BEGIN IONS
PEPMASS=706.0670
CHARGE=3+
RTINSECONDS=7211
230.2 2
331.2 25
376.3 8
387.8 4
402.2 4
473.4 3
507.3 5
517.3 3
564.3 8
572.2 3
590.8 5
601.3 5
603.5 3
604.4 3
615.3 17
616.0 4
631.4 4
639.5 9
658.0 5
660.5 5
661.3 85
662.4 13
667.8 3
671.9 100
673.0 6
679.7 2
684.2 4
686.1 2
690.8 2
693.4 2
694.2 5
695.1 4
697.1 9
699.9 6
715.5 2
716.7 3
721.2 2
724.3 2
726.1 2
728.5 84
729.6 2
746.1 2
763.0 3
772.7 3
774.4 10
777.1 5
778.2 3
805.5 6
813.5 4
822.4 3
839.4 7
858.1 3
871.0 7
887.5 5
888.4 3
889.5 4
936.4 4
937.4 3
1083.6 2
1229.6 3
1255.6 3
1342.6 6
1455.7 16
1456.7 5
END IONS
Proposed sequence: [TMT6plex]-RQM[Oxidation]LTASHTLAVDAK[TMT6plex] (45%)
Ions assigned: b3^2 or y4^2 (331.2) | y1 (376.3) | b4^2 (387.8) | b7^2 (517.3) | y4 or b3 (661.3) | y11^2 (671.9) | b11^2 or y12^2 (728.5) | b4 (774.4) | b14^2 (871.0) | y8 (1083.6) | y11 (1342.6) | b11 or y12 (1455.7)

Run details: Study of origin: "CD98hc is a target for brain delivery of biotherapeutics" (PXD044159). Species sampled: Homo sapiens. The sample was digested using trypsin. How were the spectra acquired? On Orbitrap Fusion, using CID. Fragment m/z values are accurate only to about 0.5.